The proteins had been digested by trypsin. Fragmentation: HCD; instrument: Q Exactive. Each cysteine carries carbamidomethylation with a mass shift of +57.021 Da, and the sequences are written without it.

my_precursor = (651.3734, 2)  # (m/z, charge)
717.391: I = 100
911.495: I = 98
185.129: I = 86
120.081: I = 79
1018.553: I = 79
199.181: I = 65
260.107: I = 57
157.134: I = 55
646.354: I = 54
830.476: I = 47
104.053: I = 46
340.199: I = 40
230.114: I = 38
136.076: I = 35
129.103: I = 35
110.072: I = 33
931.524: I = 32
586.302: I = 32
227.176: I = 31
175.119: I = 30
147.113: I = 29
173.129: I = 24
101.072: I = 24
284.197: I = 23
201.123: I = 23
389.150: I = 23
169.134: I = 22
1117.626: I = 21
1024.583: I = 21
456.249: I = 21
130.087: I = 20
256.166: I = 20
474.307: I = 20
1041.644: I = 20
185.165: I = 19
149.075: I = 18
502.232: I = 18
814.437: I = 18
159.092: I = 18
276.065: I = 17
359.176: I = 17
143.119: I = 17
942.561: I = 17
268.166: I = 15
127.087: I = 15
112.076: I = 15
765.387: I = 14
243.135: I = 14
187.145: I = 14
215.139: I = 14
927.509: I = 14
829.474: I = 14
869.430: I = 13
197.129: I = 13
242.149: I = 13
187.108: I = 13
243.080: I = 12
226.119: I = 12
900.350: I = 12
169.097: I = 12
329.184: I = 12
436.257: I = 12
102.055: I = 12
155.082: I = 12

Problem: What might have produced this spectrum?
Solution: ALVSTIAGDIVSR - 99%

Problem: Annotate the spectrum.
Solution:
mz,ion
157.134,a_2
175.119,y_1
185.129,b_2
242.149,int. IAG
284.197,b_3
474.307,y_4
646.354,y_6
717.391,y_7
830.476,y_8
931.524,y_9
1018.553,y_10
1117.626,y_11

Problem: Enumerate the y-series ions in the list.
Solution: y1, y4, y6, y7, y8, y9, y10 and y11.

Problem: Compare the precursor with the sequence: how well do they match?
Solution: theoretical_mz=651.3748; error=-2.2 ppm.